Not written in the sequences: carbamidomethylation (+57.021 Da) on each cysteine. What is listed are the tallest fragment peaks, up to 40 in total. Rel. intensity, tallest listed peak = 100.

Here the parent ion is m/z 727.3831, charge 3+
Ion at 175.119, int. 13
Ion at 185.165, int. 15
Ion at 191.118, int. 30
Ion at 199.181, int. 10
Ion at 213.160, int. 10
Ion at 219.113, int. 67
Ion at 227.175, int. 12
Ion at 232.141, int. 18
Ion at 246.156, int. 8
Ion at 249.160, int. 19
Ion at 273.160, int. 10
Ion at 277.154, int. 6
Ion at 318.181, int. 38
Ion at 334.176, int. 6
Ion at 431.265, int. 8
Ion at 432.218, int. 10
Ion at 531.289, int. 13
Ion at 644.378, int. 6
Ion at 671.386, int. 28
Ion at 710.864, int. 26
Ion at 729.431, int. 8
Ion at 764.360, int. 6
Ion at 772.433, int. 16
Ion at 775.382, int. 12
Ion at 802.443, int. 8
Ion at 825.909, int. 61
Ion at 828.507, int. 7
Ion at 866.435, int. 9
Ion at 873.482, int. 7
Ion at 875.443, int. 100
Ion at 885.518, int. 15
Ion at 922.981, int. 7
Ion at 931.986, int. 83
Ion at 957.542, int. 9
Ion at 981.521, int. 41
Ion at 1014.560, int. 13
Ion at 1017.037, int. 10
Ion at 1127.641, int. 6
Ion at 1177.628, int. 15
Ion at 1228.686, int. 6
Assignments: y1 (175.12), int. VI-28 (185.17), a2 (191.12), int. VI (213.16), b2 (219.11), y2 (232.14), b3 (318.18), b4 (431.27), y4 (432.22), y5 (531.29), y6 (644.38), y13(2+) (710.86), y14(2+) (775.38), y8 (802.44), y15(2+) (825.91), y9 (873.48), y16(2+) (875.44), y17-18(2+) (922.98), y17(2+) (931.99), y18(2+) (981.52), y19(2+) (1017.04)
Sequence: FAVIVTEFRDEAGTLVAEGR
Assignment confidence: confident
Calculated monoisotopic mass: 2179.1273 Da | Matched intensity: 74% | Bond coverage: 14 of 19 | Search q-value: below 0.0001 | Protein: FAS1-like dehydratase domain-containing protein (FRAAL3372, Q0RKE2) | Position in protein: 111-130 | Species: Frankia alni | Observed mass: 2179.127 Da

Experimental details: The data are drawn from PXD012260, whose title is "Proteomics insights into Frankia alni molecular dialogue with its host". The origin of the sample is Frankia alni ACN14a. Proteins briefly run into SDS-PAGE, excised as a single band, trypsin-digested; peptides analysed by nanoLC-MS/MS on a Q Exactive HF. Recorded for this sample: strain: ACN14a. Protease for the digest: trypsin.